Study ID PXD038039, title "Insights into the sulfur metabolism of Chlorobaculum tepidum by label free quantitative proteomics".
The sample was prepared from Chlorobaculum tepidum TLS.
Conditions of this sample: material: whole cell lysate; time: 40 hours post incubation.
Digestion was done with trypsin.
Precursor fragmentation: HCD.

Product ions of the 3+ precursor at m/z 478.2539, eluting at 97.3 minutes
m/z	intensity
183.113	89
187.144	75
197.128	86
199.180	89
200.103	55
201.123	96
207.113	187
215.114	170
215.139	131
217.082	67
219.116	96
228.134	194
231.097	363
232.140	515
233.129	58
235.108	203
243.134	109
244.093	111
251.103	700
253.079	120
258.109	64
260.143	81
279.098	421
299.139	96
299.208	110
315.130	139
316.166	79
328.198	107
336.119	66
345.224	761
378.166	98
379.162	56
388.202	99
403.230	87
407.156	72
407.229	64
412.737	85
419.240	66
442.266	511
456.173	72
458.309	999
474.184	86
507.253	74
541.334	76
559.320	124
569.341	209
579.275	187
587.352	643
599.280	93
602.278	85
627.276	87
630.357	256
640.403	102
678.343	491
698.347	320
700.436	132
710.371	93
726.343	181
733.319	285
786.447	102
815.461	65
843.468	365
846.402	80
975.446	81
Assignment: MKQETDLELLGR
Assignment confidence: 99%
Elemental formula: C60H105N17O21S
Precursor mass error: +0.5 ppm
Explained intensity: 36%
Cleavages seen: 8 of 11
Protein match: Magnesium chelatase, subunit I, putative (CT0063, Q8KGA5)
Location: 1-12
Protein's organism: Chlorobaculum tepidum
Peak annotations: y2-17 at 215.114; y2 at 232.140; b2 at 260.143; y3-17 at 328.198; y3 at 345.224; b3 at 388.202; y4 at 458.309; internal-QETD at 474.184; y5-18 at 569.341; y5 at 587.352; y6 at 700.436; b6 at 733.319; y7 at 815.461; b7 at 846.402; b8 at 975.446